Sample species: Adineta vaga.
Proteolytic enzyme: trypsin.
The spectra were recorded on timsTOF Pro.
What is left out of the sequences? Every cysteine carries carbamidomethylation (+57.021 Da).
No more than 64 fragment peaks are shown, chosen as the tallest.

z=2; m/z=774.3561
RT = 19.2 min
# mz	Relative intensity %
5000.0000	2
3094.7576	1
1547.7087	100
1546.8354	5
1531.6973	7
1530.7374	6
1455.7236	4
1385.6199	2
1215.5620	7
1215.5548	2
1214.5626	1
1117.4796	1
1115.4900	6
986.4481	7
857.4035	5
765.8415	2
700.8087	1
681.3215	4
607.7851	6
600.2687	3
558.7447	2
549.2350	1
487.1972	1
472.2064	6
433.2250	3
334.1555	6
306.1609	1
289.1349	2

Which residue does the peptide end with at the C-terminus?
Arginine, i.e. R.

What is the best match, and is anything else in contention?
WFVEEEKQHCR
Match probability: 99%

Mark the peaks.
306.1609: a2
334.1555: b2
433.2250: b3
472.2064: y3
600.2687: y4
607.7851: y9++
681.3215: y10++
765.8415: p-NH3++
857.4035: y6
986.4481: y7
1115.4900: y8
1214.5626: y9
1547.7087: p